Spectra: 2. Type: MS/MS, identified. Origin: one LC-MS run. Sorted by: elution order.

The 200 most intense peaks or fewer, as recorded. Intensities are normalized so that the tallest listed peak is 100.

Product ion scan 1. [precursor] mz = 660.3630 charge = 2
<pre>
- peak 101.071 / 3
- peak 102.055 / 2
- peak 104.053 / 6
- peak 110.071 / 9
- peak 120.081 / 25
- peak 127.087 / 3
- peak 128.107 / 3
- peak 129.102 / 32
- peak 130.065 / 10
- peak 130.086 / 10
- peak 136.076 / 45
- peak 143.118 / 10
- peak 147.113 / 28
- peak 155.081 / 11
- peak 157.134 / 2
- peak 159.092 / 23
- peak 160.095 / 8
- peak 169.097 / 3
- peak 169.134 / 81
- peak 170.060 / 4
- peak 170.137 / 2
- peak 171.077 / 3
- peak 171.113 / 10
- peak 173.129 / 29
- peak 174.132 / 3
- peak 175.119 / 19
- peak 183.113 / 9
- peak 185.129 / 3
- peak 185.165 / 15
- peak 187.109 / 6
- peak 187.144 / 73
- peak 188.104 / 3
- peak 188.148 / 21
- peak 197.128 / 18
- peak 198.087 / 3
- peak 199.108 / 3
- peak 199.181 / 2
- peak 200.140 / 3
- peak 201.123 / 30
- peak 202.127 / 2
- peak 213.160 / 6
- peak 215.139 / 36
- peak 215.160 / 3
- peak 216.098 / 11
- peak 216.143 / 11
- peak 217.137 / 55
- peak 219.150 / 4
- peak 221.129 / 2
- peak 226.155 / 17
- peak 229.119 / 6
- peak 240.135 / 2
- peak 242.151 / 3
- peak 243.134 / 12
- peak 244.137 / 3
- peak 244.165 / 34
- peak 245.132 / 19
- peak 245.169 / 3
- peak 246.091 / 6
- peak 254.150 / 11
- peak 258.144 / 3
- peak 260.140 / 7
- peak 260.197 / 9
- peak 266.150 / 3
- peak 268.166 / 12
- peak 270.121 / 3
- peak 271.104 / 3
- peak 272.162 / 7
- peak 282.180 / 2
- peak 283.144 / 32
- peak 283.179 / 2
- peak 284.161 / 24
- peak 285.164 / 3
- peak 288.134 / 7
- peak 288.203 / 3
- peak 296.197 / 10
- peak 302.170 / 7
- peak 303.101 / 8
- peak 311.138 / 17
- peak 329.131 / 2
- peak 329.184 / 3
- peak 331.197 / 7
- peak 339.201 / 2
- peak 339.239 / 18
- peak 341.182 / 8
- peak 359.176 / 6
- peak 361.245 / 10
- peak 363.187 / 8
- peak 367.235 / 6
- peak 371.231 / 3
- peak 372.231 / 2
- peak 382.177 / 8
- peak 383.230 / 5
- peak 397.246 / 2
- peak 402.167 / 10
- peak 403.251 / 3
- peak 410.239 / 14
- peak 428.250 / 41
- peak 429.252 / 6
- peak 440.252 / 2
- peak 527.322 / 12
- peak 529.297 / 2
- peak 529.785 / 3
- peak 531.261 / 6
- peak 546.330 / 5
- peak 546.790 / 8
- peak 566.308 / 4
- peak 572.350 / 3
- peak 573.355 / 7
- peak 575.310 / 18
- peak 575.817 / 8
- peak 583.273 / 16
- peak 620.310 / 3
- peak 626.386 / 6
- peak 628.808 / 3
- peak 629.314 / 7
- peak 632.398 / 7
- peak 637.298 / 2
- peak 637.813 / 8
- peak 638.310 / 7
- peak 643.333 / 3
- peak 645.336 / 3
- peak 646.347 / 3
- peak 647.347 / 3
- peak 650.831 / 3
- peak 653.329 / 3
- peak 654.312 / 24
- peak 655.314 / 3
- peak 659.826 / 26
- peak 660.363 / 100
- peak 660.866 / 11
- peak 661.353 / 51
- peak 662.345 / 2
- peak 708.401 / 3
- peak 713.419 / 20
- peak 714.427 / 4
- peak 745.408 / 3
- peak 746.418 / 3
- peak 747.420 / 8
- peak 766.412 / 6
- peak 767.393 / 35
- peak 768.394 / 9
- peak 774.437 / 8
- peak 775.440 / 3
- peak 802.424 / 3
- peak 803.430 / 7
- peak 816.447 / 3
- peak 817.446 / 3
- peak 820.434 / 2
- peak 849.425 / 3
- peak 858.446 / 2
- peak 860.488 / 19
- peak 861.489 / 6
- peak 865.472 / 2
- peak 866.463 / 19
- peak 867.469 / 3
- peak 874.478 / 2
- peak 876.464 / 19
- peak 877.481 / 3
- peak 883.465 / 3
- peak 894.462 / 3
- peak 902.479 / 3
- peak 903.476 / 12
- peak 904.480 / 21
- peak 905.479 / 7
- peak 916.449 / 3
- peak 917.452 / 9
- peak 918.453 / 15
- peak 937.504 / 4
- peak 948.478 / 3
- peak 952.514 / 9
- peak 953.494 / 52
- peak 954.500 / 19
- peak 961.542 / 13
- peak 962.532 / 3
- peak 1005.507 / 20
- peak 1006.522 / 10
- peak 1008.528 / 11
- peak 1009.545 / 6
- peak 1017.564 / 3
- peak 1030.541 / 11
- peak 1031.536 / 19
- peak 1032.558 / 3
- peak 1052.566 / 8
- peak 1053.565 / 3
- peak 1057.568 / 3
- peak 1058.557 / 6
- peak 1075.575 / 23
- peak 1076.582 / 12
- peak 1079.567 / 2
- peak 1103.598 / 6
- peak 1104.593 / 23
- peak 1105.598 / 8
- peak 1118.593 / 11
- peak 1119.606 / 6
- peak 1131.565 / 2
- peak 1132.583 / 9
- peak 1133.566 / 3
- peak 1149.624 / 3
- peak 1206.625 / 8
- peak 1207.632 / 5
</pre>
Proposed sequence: LGPVSVIAGYSQ(+0.98)K - confident, 98%
Error: -1.4 ppm
Share of listed intensity explained: 28%
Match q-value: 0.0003
Precursor neutral mass: 1318.711 Da
Peak annotations: 147.113 [y1], 363.187 [y3], 583.273 [y5], 654.312 [y6], 767.393 [y7], 866.463 [y8], 953.494 [y9], 1052.566 [y10], 1149.624 [y11], 575.310 [y11++], 1206.625 [y12], 171.113 [b2], 268.166 [b3], 367.235 [b4], 129.102 [y1-H2O], 130.086 [y1-NH3], 258.144 [y2-H2O], 849.425 [y8-NH3], 1132.583 [y11-NH3], 566.308 [y11-H2O++], 143.118 [a2], 339.239 [a4], 660.363 [parent++], 242.151 [int IAG], 254.150 [int GPV], 266.150 [int PVS-H2O], 284.161 [int PVS], 341.182 [int GPVS], 371.231 [int SVIA], 383.230 [int PVSV], 136.076 [Y immonium], 285.164 [int PVS isotope], 575.817 [y11++ isotope], 655.314 [y6 isotope], 660.866 [parent++ isotope], 768.394 [y7 isotope], 867.469 [y8 isotope], 954.500 [y9 isotope], 1053.565 [y10 isotope], 1207.632 [y12 isotope]

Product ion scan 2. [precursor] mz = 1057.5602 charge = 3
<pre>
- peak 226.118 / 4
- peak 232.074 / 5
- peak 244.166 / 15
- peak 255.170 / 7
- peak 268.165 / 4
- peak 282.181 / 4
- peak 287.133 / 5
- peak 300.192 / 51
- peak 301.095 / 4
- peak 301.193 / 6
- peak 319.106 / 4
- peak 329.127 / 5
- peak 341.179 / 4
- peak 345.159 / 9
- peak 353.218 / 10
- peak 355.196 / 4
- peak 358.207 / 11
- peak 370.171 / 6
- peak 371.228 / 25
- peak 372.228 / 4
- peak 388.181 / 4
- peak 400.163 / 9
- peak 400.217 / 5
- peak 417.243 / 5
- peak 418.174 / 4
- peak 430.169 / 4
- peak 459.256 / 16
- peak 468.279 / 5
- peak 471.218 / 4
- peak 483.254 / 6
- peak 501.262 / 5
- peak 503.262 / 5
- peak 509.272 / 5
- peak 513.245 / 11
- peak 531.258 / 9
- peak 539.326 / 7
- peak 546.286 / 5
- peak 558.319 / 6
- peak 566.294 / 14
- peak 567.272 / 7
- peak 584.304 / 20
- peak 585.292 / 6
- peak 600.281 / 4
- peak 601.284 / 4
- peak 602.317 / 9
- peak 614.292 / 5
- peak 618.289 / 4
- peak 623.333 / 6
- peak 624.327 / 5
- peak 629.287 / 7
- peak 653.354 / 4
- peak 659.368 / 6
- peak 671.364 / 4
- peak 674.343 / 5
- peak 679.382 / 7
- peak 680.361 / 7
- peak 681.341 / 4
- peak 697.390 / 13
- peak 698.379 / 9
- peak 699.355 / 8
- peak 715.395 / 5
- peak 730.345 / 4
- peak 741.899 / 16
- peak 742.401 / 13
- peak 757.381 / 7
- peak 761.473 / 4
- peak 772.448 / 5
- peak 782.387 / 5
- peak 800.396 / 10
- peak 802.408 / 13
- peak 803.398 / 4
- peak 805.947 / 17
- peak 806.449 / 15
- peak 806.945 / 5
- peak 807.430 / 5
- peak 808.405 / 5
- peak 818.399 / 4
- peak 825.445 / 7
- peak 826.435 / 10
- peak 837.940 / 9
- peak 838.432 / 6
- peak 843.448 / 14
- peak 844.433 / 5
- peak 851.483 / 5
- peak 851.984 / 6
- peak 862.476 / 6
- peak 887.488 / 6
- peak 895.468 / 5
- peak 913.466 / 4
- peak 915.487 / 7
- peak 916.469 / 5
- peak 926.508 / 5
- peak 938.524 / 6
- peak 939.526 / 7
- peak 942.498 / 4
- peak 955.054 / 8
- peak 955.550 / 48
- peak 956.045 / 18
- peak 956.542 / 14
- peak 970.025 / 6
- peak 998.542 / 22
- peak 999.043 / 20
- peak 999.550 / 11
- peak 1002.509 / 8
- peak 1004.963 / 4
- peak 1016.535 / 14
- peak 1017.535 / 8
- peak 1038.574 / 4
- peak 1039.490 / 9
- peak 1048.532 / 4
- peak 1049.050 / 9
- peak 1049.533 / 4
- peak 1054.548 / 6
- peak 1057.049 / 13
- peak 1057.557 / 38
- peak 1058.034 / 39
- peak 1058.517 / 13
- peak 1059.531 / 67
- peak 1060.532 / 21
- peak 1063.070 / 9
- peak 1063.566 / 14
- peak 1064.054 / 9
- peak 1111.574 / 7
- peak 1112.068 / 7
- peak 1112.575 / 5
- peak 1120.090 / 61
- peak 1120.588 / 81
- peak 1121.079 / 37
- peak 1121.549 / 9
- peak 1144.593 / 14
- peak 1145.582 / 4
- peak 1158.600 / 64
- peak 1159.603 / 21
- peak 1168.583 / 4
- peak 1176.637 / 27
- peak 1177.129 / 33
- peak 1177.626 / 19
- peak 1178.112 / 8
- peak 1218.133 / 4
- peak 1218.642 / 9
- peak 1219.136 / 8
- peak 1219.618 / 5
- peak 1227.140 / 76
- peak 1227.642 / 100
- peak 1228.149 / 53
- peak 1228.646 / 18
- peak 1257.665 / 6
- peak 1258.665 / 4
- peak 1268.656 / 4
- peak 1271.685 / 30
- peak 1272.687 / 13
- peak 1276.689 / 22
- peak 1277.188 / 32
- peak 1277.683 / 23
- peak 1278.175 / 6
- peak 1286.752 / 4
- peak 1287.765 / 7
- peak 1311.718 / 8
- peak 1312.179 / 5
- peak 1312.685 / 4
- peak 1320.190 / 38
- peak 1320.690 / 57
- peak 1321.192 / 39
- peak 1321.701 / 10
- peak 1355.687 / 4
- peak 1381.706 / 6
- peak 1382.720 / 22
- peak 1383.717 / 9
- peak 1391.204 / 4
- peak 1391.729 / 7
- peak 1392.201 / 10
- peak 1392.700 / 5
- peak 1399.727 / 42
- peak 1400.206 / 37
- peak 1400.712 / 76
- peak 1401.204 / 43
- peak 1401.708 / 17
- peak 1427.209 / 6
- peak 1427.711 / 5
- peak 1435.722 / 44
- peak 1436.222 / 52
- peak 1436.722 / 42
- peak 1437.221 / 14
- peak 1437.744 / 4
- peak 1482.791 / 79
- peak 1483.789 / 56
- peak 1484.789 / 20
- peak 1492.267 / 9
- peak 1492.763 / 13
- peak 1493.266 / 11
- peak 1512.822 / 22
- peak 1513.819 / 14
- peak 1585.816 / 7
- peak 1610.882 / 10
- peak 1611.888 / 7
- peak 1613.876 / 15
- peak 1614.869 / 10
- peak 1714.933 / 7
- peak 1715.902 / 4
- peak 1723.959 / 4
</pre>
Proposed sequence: SVIAC(+57.02)SVTINEGSQLKPQIQTIQQEIER picked at isotope +1 - confident, 99%
Share of listed intensity explained: 61%
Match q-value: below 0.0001
Precursor neutral mass: 3169.659 Da (M+1 peak)
Peak annotations: 417.243 [y3], 546.286 [y4], 674.343 [y5], 802.408 [y6], 915.487 [y7], 1016.535 [y8], 1144.593 [y9], 1257.665 [y10], 1482.791 [y12], 741.899 [y12++], 1610.882 [y13], 805.947 [y13++], 1723.959 [y14], 862.476 [y14++], 926.508 [y15++], 970.025 [y16++], 998.542 [y17++], 1063.070 [y18++], 1120.090 [y19++], 1176.637 [y20++], 1227.140 [y21++], 1276.689 [y22++], 1320.190 [y23++], 1400.206 [y24++], 1435.722 [y25++], 1492.267 [y26++], 300.192 [b3], 371.228 [b4], 531.258 [b5], 618.289 [b6], 818.399 [b8], 844.433 [b16++], 287.133 [y2-NH3], 400.217 [y3-NH3], 1054.548 [y18-NH3++], 1111.574 [y19-NH3++], 1218.133 [y21-H2O++], 1218.642 [y21-NH3++], 1391.204 [y24-H2O++], 1391.729 [y24-NH3++], 1427.209 [y25-NH3++], 282.181 [b3-H2O], 353.218 [b4-H2O], 513.245 [b5-H2O], 600.281 [b6-H2O], 699.355 [b7-H2O], 800.396 [b8-H2O], 913.466 [b9-H2O], 503.262 [a5], 226.118 [int PQ], 232.074 [int AC(+57.02)], 301.095 [int AC(+57.02)S-H2O], 319.106 [int AC(+57.02)S], 345.159 [int IAC(+57.02)], 418.174 [int AC(+57.02)SV], 301.193 [b3 isotope], 372.228 [b4 isotope], 601.284 [b6-H2O isotope], 742.401 [y12++ isotope], 806.449 [y13++ isotope], 806.945 [y13++ 2nd isotope], 999.043 [y17++ isotope], 999.550 [y17++ 2nd isotope], 1017.535 [y8 isotope], 1063.566 [y18++ isotope], 1112.068 [y19-NH3++ isotope], 1112.575 [y19-NH3++ 2nd isotope], 1120.588 [y19++ isotope], 1177.129 [y20++ isotope], 1177.626 [y20++ 2nd isotope], 1219.136 [y21-NH3++ isotope], 1227.642 [y21++ isotope], 1228.149 [y21++ 2nd isotope], 1228.646 [y21++ 3rd isotope], 1258.665 [y10 isotope], 1277.188 [y22++ isotope], 1277.683 [y22++ 2nd isotope], 1278.175 [y22++ 3rd isotope], 1320.690 [y23++ isotope], 1321.192 [y23++ 2nd isotope], 1321.701 [y23++ 3rd isotope], 1400.712 [y24++ isotope], 1401.204 [y24++ 2nd isotope], 1401.708 [y24++ 3rd isotope], 1427.711 [y25-NH3++ isotope], 1436.222 [y25++ isotope], 1436.722 [y25++ 2nd isotope], 1437.221 [y25++ 3rd isotope], 1483.789 [y12 isotope], 1484.789 [y12 2nd isotope], 1492.763 [y26++ isotope], 1493.266 [y26++ 2nd isotope], 1611.888 [y13 isotope]

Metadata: The analysed material came from Psylliodes chrysocephalus. Sample details: material: whole body, adult females (pool of 4). Protease for the digest: trypsin. Precursors were fragmented using HCD; instrument: Q Exactive.